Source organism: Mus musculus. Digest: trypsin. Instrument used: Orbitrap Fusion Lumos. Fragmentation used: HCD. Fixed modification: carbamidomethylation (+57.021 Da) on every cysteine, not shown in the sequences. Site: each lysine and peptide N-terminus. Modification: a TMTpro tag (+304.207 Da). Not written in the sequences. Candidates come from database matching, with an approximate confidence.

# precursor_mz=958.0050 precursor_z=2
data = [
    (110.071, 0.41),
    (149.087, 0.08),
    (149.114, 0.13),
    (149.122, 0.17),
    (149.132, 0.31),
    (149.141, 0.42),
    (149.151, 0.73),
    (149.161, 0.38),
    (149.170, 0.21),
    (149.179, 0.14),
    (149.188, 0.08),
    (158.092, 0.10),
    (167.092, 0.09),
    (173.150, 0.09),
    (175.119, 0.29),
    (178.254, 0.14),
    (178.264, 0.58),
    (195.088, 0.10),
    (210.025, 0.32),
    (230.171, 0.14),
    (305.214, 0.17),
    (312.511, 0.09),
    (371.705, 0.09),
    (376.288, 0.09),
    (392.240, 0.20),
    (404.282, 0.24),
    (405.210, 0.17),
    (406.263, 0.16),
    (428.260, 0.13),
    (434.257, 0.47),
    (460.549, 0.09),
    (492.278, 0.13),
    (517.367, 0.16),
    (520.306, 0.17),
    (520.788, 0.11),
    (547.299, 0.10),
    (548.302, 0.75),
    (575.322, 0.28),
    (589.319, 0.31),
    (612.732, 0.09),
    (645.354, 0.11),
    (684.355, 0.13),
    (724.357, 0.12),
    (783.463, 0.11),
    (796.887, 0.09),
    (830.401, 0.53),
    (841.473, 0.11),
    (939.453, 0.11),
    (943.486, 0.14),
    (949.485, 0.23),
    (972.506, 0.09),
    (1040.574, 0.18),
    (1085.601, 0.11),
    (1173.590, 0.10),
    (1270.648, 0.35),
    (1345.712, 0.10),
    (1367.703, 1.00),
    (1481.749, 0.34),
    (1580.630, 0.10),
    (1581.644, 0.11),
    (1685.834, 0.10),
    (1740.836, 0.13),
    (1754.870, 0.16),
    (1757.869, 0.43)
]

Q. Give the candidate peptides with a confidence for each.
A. ENPPVMLPAQETER (prob. 0.99)

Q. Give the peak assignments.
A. 1367.703: y12 | 548.302: b2 | 830.401: y7 | 434.257: b1 | 1270.648: y11 | 1481.749: y13 | 175.119: y1 | 949.485: precursor-NH3++ | 520.306: a2 | 305.214: tag ion | 405.210: y3 | 406.263: a1 | 943.486: y8 | 684.355: y12++ | 645.354: b3 | 1085.601: b7 | 841.473: b5 | 158.092: y1-NH3 | 1173.590: y10 | 972.506: b6